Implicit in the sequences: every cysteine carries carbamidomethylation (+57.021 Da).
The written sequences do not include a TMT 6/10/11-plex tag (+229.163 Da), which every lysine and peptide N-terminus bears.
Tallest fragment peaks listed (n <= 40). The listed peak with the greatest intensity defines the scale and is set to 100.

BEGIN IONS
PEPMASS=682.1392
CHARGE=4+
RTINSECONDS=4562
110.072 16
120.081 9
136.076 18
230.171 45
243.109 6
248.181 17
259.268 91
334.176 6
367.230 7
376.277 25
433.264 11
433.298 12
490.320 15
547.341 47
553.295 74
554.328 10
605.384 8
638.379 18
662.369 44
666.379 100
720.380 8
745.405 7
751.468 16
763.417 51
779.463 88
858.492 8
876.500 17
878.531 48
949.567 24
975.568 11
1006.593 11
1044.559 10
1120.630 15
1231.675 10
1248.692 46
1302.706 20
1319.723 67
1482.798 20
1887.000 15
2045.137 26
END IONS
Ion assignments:
imm(H): 110.072
imm(Y): 136.076
cleaved tag: 230.171
internal-NQ: 243.109
internal-AYV: 334.176
b1: 367.230
y1: 376.277
y2: 490.320
y3: 547.341
b3: 553.295
a4: 638.379
b4: 666.379
y5-NH3: 745.405
a5: 751.468
b5: 779.463
y6-NH3: 858.492
b6: 878.531
b7: 949.567
b8: 1006.593
b9: 1120.630
b10-NH3: 1231.675
b10: 1248.692
b11-NH3: 1302.706
b11: 1319.723
b12: 1482.798
Peptide call: HADIIVAGNQAYVAVVLTNGNK (prob. 99%)
Molecular formula: C116[13C]8H203N31[15N]2O35 | Calculated mass: 2724.5328 Da | Error: -1.9 ppm | Share of listed intensity explained: 69% | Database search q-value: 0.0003 | From protein: Probable spore germination lipoprotein YhcN (yhcN, P54598) | Location: 99-120 | Species: Bacillus subtilis | Order not shown by the fragments: A2-D3, V13-N19

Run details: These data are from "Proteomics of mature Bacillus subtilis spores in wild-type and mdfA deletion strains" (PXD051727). Taxonomy: Bacillus subtilis PY79. Sample details: strain: PY79; material: mature spores; extract: high pH reversed-phase peptide fraction; fraction: 5. Cleavage enzyme: trypsin. MS used: Orbitrap Fusion.